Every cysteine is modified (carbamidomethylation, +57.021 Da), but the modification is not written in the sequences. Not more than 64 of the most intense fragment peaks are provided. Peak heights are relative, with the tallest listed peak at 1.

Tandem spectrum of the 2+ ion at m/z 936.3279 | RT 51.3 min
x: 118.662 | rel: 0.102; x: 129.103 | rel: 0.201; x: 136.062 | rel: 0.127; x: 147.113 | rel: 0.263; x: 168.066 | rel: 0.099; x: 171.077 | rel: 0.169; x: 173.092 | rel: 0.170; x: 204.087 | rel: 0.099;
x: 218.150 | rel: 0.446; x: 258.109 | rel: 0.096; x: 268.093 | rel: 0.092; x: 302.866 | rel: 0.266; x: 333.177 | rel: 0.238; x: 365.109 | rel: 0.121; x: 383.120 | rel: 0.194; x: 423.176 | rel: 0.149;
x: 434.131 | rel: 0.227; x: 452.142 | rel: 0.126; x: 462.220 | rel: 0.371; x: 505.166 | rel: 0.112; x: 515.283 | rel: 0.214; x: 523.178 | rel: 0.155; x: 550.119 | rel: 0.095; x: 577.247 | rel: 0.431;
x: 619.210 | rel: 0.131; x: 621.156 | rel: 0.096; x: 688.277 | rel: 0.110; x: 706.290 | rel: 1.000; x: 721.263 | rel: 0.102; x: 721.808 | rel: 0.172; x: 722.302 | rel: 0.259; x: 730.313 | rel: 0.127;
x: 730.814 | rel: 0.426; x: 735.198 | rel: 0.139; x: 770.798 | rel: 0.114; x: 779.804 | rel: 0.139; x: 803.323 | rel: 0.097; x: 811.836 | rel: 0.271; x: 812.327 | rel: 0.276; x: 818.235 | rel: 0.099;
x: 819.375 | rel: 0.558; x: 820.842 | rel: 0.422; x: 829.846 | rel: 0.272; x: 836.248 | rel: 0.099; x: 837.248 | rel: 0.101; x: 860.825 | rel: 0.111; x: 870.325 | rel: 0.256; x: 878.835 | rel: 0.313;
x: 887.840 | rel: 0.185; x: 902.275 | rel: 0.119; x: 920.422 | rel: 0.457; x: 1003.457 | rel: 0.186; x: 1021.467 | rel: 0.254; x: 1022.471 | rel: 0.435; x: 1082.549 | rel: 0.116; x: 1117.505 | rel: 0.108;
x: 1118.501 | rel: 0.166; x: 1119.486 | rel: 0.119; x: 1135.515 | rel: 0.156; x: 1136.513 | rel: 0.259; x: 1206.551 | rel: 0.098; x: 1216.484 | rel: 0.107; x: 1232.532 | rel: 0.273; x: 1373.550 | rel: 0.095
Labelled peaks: [(147.11, "y1"), (218.15, "y2"), (333.18, "y3"), (462.22, "y4"), (577.25, "y5"), (706.29, "y6"), (819.38, "y7"), (920.42, "y8"), (1021.47, "y9"), (1135.52, "y10"), (1206.55, "y11"), (1373.55, "y12"), (129.10, "y1-H2O"), (688.28, "y6-H2O"), (1003.46, "y9-H2O"), (1117.51, "y10-H2O")]
Sequence: ES(ph)SDS(ph)ANTTIEDEDAK (55%); alternatively ESS(ph)DS(ph)ANTTIEDEDAK (35%); alternatively ES(ph)S(ph)DSANTTIEDEDAK (10%)
The site of the modification is ambiguous.
Protein's organism: Homo sapiens

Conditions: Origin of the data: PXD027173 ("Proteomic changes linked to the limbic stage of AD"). The sample under study is from Homo sapiens. Conditions of this sample: material: brain tissue, entorhinal cortex; clinical group: Alzheimer's disease (Braak stage III-IV); extract: Fe(III)-IMAC phosphopeptide enrichment. The protease used was trypsin. Spectra from Q Exactive HF, fragmentation method HCD.